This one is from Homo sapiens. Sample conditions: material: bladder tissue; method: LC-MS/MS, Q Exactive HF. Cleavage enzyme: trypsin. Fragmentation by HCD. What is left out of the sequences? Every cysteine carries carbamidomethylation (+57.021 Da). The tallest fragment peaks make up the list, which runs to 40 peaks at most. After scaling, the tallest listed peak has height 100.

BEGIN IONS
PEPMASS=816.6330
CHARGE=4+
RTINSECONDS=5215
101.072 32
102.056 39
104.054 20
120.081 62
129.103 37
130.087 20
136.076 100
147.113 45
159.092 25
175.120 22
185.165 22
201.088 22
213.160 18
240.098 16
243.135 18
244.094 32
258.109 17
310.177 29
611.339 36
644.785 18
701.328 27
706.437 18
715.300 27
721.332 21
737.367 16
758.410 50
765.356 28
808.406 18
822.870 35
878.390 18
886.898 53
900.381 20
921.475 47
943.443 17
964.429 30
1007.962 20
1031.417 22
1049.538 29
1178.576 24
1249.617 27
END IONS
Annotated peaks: immonium Q = 101.072; a1 = 102.056; immonium M = 104.054; immonium F = 120.081; y1-H2O = 129.103; y1-NH3 = 130.087; immonium Y = 136.076; y1 = 147.113; internal EA = 201.088; internal EQ-H2O = 240.098; internal EL = 243.135; internal QD = 244.094; internal EQ = 258.109; y2 = 310.177; y5 = 611.339; b11++ = 644.785; b12++ = 701.328; b6 = 715.300; y12-H2O++ = 737.367; y6 = 758.410; b13++ = 765.356; b14++ = 822.870; b15-NH3++ = 878.390; b15++ = 886.898; b8 = 900.381; y7 = 921.475; b16++ = 943.443; b17++ = 1007.962; b9 = 1031.417; y8 = 1049.538; y9 = 1178.576; y10 = 1249.617
Interpretation: ERQDADGQMKELQDQLEAEQYFSTLYK (confident)
Elemental formula: C140H215N37O51S
Calculated monoisotopic mass: 3262.5088 Da
Precursor error: -1.8 ppm
Share of listed intensity explained: 85%
Backbone bonds with an ion: 17 of 26
From protein: Rho-associated protein kinase 2 (ROCK2, O75116)
Neutral mass: 3262.503 Da
Stretches of unproven order: E1-D6, G7-Q8, K10-E11, S23-L25